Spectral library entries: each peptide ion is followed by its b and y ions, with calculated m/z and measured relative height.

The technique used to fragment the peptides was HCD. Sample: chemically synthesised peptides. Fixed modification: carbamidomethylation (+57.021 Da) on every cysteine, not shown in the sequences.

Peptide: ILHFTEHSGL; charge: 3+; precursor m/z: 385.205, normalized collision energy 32
moz:132.102 RelativeIntensity:32 ann:y1
moz:182.621 RelativeIntensity:2 ann:b3²⁺
moz:189.123 RelativeIntensity:25 ann:y2
moz:227.175 RelativeIntensity:4 ann:b2
moz:276.155 RelativeIntensity:17 ann:y3
moz:364.234 RelativeIntensity:26 ann:b3
moz:413.214 RelativeIntensity:44 ann:y4
moz:439.730 RelativeIntensity:9 ann:b7²⁺
moz:464.220 RelativeIntensity:100 ann:y8²⁺
moz:483.246 RelativeIntensity:2 ann:b8²⁺
moz:511.303 RelativeIntensity:3 ann:b4
moz:511.756 RelativeIntensity:10 ann:b9²⁺
moz:520.762 RelativeIntensity:27 ann:y9²⁺
moz:542.257 RelativeIntensity:10 ann:y5
moz:612.350 RelativeIntensity:1 ann:b5
moz:643.305 RelativeIntensity:27 ann:y6
moz:741.393 RelativeIntensity:7 ann:b6
moz:790.373 RelativeIntensity:65 ann:y7
moz:927.432 RelativeIntensity:5 ann:y8

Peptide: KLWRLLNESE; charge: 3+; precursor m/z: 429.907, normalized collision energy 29
moz:148.060 RelativeIntensity:100 ann:y1
moz:235.092 RelativeIntensity:17 ann:y2
moz:242.186 RelativeIntensity:4 ann:b2
moz:292.687 RelativeIntensity:2 ann:b4²⁺
moz:349.229 RelativeIntensity:3 ann:b5²⁺
moz:405.771 RelativeIntensity:14 ann:b6²⁺
moz:428.266 RelativeIntensity:1 ann:b3
moz:462.793 RelativeIntensity:40 ann:b7²⁺
moz:527.314 RelativeIntensity:57 ann:b8²⁺
moz:570.830 RelativeIntensity:31 ann:b9²⁺
moz:584.367 RelativeIntensity:3 ann:b4
moz:697.451 RelativeIntensity:3 ann:b5
moz:810.535 RelativeIntensity:6 ann:b6
moz:924.578 RelativeIntensity:4 ann:b7
moz:1053.620 RelativeIntensity:2 ann:b8

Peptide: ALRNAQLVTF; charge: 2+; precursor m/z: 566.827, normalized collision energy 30
moz:166.086 RelativeIntensity:61 ann:y1
moz:185.128 RelativeIntensity:30 ann:b2
moz:267.134 RelativeIntensity:100 ann:y2
moz:384.230 RelativeIntensity:4 ann:b7²⁺
moz:433.764 RelativeIntensity:4 ann:b8²⁺
moz:484.288 RelativeIntensity:10 ann:b9²⁺
moz:526.310 RelativeIntensity:4 ann:b5
moz:767.452 RelativeIntensity:32 ann:b7
moz:866.521 RelativeIntensity:100 ann:b8
moz:967.568 RelativeIntensity:25 ann:b9

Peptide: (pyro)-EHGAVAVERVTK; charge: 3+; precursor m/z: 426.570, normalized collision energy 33
moz:147.113 RelativeIntensity:32 ann:y1
moz:248.160 RelativeIntensity:13 ann:y2
moz:249.098 RelativeIntensity:100 ann:b2
moz:252.169 RelativeIntensity:5 ann:y4²⁺
moz:274.135 RelativeIntensity:2 ann:b6²⁺
moz:306.120 RelativeIntensity:47 ann:b3
moz:316.690 RelativeIntensity:3 ann:y5²⁺
moz:347.229 RelativeIntensity:4 ann:y3
moz:366.224 RelativeIntensity:14 ann:y6²⁺
moz:377.157 RelativeIntensity:75 ann:b4
moz:401.743 RelativeIntensity:23 ann:y7²⁺
moz:451.277 RelativeIntensity:23 ann:y8²⁺
moz:466.241 RelativeIntensity:30 ann:b9²⁺
moz:476.225 RelativeIntensity:73 ann:b5
moz:486.795 RelativeIntensity:7 ann:y9²⁺
moz:503.330 RelativeIntensity:13 ann:y4
moz:515.306 RelativeIntensity:33 ann:y10²⁺
moz:547.262 RelativeIntensity:35 ann:b6
moz:566.299 RelativeIntensity:7 ann:b11²⁺
moz:632.373 RelativeIntensity:60 ann:y5
moz:646.331 RelativeIntensity:3 ann:b7
moz:731.441 RelativeIntensity:45 ann:y6
moz:802.478 RelativeIntensity:52 ann:y7
moz:901.547 RelativeIntensity:9 ann:y8

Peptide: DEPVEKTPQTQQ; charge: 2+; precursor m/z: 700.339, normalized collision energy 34
moz:147.076 RelativeIntensity:87 ann:y1
moz:245.077 RelativeIntensity:54 ann:b2
moz:275.135 RelativeIntensity:21 ann:y2
moz:342.130 RelativeIntensity:33 ann:b3
moz:376.183 RelativeIntensity:27 ann:y3
moz:441.198 RelativeIntensity:8 ann:b4
moz:504.241 RelativeIntensity:4 ann:y4
moz:529.777 RelativeIntensity:2 ann:y9²⁺
moz:570.241 RelativeIntensity:9 ann:b5
moz:578.304 RelativeIntensity:54 ann:y10²⁺
moz:601.294 RelativeIntensity:100 ann:y5
moz:698.336 RelativeIntensity:3 ann:b6
moz:702.342 RelativeIntensity:23 ann:y6
moz:799.383 RelativeIntensity:27 ann:b7
moz:830.437 RelativeIntensity:30 ann:y7
moz:896.436 RelativeIntensity:2 ann:b8
moz:959.479 RelativeIntensity:59 ann:y8
moz:1024.495 RelativeIntensity:6 ann:b9
moz:1058.548 RelativeIntensity:21 ann:y9
moz:1125.542 RelativeIntensity:3 ann:b10
moz:1155.600 RelativeIntensity:20 ann:y10
moz:1253.601 RelativeIntensity:1 ann:b11

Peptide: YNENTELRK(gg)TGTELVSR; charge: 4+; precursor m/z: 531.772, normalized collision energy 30
moz:175.119 RelativeIntensity:14 ann:y1
moz:181.113 RelativeIntensity:5 ann:y3²⁺
moz:237.655 RelativeIntensity:5 ann:y4²⁺
moz:262.151 RelativeIntensity:53 ann:y2
moz:278.114 RelativeIntensity:39 ann:b2
moz:352.701 RelativeIntensity:4 ann:y6²⁺
moz:361.219 RelativeIntensity:100 ann:y3
moz:407.156 RelativeIntensity:7 ann:b3
moz:458.600 RelativeIntensity:2 ann:y11³⁺
moz:474.303 RelativeIntensity:83 ann:y4
moz:535.297 RelativeIntensity:8 ann:y13³⁺
moz:573.311 RelativeIntensity:8 ann:y14³⁺
moz:603.346 RelativeIntensity:54 ann:y5
moz:616.325 RelativeIntensity:18 ann:y15³⁺
moz:630.855 RelativeIntensity:27 ann:y10²⁺
moz:654.340 RelativeIntensity:20 ann:y16³⁺
moz:687.397 RelativeIntensity:40 ann:y11²⁺
moz:704.394 RelativeIntensity:19 ann:y6
moz:751.918 RelativeIntensity:34 ann:y12²⁺
moz:761.415 RelativeIntensity:41 ann:y7
moz:802.442 RelativeIntensity:60 ann:y13²⁺
moz:859.463 RelativeIntensity:62 ann:y14²⁺
moz:862.463 RelativeIntensity:12 ann:y8
moz:923.984 RelativeIntensity:6 ann:y15²⁺

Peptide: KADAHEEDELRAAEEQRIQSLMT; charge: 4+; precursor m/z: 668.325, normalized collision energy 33
moz:120.066 RelativeIntensity:67 ann:y1
moz:251.106 RelativeIntensity:24 ann:y2
moz:262.135 RelativeIntensity:4 ann:b5²⁺
moz:315.166 RelativeIntensity:8 ann:b3
moz:386.203 RelativeIntensity:6 ann:b4
moz:523.262 RelativeIntensity:10 ann:b5
moz:647.805 RelativeIntensity:5 ann:b11²⁺
moz:652.305 RelativeIntensity:7 ann:b6
moz:660.312 RelativeIntensity:11 ann:b17³⁺
moz:740.693 RelativeIntensity:15 ann:b19³⁺
moz:769.703 RelativeIntensity:90 ann:b20³⁺
moz:807.398 RelativeIntensity:100 ann:b21³⁺
moz:847.884 RelativeIntensity:12 ann:b15²⁺
moz:848.066 RelativeIntensity:7 ann:y22³⁺
moz:851.078 RelativeIntensity:42 ann:b22³⁺
moz:1009.994 RelativeIntensity:7 ann:y17²⁺
moz:1074.516 RelativeIntensity:12 ann:y18²⁺

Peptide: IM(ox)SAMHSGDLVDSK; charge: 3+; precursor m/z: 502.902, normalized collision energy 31
moz:147.113 RelativeIntensity:26 ann:y1
moz:234.145 RelativeIntensity:100 ann:y2
moz:261.127 RelativeIntensity:14 ann:b2
moz:344.151 RelativeIntensity:6 ann:b6²⁺
moz:349.172 RelativeIntensity:23 ann:y3
moz:448.240 RelativeIntensity:6 ann:y4
moz:473.691 RelativeIntensity:6 ann:b9²⁺
moz:479.235 RelativeIntensity:24 ann:y9²⁺
moz:544.756 RelativeIntensity:11 ann:y10²⁺
moz:561.324 RelativeIntensity:15 ann:y5
moz:579.768 RelativeIntensity:7 ann:b11²⁺
moz:580.274 RelativeIntensity:19 ann:y11²⁺
moz:623.790 RelativeIntensity:90 ann:y12²⁺
moz:676.351 RelativeIntensity:4 ann:y6
moz:697.308 RelativeIntensity:82 ann:y13²⁺
moz:733.373 RelativeIntensity:20 ann:y7
moz:820.405 RelativeIntensity:42 ann:y8
moz:946.376 RelativeIntensity:12 ann:b9
moz:957.464 RelativeIntensity:21 ann:y9

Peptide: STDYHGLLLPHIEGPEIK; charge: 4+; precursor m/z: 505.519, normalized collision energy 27
moz:147.113 RelativeIntensity:8 ann:y1
moz:189.087 RelativeIntensity:16 ann:b2
moz:260.197 RelativeIntensity:19 ann:y2
moz:393.224 RelativeIntensity:2 ann:y7²⁺
moz:412.212 RelativeIntensity:1 ann:b11³⁺
moz:461.753 RelativeIntensity:3 ann:y8²⁺
moz:510.280 RelativeIntensity:22 ann:y9²⁺
moz:518.300 RelativeIntensity:20 ann:y14³⁺
moz:543.314 RelativeIntensity:6 ann:y5
moz:566.822 RelativeIntensity:4 ann:y10²⁺
moz:572.654 RelativeIntensity:19 ann:y15³⁺
moz:610.996 RelativeIntensity:100 ann:y16³⁺
moz:617.814 RelativeIntensity:2 ann:b11²⁺
moz:623.364 RelativeIntensity:6 ann:y11²⁺
moz:644.679 RelativeIntensity:51 ann:y17³⁺
moz:672.356 RelativeIntensity:11 ann:y6
moz:679.906 RelativeIntensity:2 ann:y12²⁺
moz:708.417 RelativeIntensity:14 ann:y13²⁺
moz:767.388 RelativeIntensity:6 ann:b14²⁺
moz:776.946 RelativeIntensity:3 ann:y14²⁺
moz:785.440 RelativeIntensity:9 ann:y7
moz:880.436 RelativeIntensity:2 ann:b16²⁺
moz:922.499 RelativeIntensity:2 ann:y8
moz:1019.552 RelativeIntensity:4 ann:y9

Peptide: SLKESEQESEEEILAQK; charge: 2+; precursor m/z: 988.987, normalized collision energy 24
moz:147.113 RelativeIntensity:4 ann:y1
moz:275.171 RelativeIntensity:27 ann:y2
moz:329.218 RelativeIntensity:14 ann:b3
moz:346.208 RelativeIntensity:58 ann:y3
moz:458.261 RelativeIntensity:34 ann:b4
moz:459.293 RelativeIntensity:46 ann:y4
moz:545.293 RelativeIntensity:21 ann:b5
moz:572.377 RelativeIntensity:22 ann:y5
moz:674.336 RelativeIntensity:40 ann:b6
moz:701.419 RelativeIntensity:11 ann:y6
moz:703.302 RelativeIntensity:5 ann:b12²⁺
moz:759.844 RelativeIntensity:6 ann:b13²⁺
moz:802.394 RelativeIntensity:18 ann:b7
moz:816.386 RelativeIntensity:7 ann:b14²⁺
moz:830.462 RelativeIntensity:13 ann:y7
moz:851.905 RelativeIntensity:5 ann:b15²⁺
moz:888.929 RelativeIntensity:100 ann:y15²⁺
moz:915.934 RelativeIntensity:24 ann:b16²⁺
moz:931.437 RelativeIntensity:36 ann:b8
moz:959.504 RelativeIntensity:6 ann:y8
moz:1018.469 RelativeIntensity:6 ann:b9
moz:1046.536 RelativeIntensity:44 ann:y9
moz:1147.511 RelativeIntensity:14 ann:b10
moz:1175.579 RelativeIntensity:30 ann:y10
moz:1276.554 RelativeIntensity:12 ann:b11
moz:1303.638 RelativeIntensity:38 ann:y11
moz:1405.597 RelativeIntensity:16 ann:b12
moz:1432.680 RelativeIntensity:16 ann:y12
moz:1518.681 RelativeIntensity:25 ann:b13
moz:1519.712 RelativeIntensity:37 ann:y13
moz:1631.765 RelativeIntensity:22 ann:b14
moz:1648.755 RelativeIntensity:22 ann:y14
moz:1702.802 RelativeIntensity:6 ann:b15